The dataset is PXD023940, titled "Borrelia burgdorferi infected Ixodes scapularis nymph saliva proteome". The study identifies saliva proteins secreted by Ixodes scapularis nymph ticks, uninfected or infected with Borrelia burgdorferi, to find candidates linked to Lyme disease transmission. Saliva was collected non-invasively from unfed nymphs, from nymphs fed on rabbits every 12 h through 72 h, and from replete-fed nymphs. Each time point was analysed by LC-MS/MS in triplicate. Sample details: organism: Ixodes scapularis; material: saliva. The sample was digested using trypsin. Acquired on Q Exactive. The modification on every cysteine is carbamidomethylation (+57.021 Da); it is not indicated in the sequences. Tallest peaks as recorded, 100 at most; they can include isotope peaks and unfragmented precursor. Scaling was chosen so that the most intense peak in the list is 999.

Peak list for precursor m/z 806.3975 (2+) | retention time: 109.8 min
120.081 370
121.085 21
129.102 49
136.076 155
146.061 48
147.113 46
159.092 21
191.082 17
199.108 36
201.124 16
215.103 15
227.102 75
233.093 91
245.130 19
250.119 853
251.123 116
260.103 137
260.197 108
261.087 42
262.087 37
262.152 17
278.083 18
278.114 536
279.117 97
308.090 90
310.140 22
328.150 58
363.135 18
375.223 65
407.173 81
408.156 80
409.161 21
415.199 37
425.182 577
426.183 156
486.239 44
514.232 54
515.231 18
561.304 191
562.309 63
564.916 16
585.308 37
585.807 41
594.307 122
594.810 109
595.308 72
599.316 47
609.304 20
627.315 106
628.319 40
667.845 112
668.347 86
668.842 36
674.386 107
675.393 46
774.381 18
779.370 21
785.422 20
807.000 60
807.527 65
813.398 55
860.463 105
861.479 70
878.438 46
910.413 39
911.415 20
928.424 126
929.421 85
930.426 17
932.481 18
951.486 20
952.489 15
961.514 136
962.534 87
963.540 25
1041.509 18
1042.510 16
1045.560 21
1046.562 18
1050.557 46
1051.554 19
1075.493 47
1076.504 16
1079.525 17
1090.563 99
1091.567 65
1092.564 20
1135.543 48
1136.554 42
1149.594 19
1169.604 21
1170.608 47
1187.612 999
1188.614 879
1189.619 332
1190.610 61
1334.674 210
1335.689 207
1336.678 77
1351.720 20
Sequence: NYFPETWLWDLK (99%)
Modified residues: none | Calculated mass: 1610.7769 Da | Intensity explained: 82% | Cleavages seen: 10 of 11 | Observed mass: 1610.780 Da | Residues whose order the peaks leave open: N1-Y2
Peaks accounted for: 1187.612: y9, 1188.614: y9 isotope, 250.119: a2, 425.182: b3, 278.114: b2, 120.081: immonium F, 1189.619: y9 2nd isotope, 1334.674: y10, 1335.689: y10 isotope, 561.304: y4, 426.183: b3 isotope, 136.076: immonium Y, 260.103: b2-H2O, 961.514: y7, 594.307: y9^2, 251.123: a2 isotope, 667.845: y10^2, 594.810: y9^2 isotope, 260.197: y2, 674.386: y5, 627.315: int(PETWL), 860.463: y6, 1090.563: y8, 279.117: b2 isotope, 668.347: y10^2 isotope, 407.173: b3-H2O, 408.156: b3-NH3, 227.102: int(PE), 595.308: y9^2 2nd isotope, 375.223: y3, 1091.567: y8 isotope, 562.309: y4 isotope, 328.150: int(PET), 813.398: int(PETWLW), 514.232: int(PETW), 129.102: y1-H2O, 675.393: y5 isotope, 147.113: y1, 261.087: b2-NH3, 585.807: y9-H2O^2 isotope, 628.319: int(PETWL) isotope, 585.308: y9-H2O^2, 415.199: int(LWD), 199.108: int(PE-CO), 310.140: int(PET-H2O), 121.085: immonium F isotope, 409.161: b3-NH3 isotope, 159.092: immonium W, 1169.604: y9-H2O, 1092.564: y8 2nd isotope, 245.130: int(FP), 515.231: int(PETW) isotope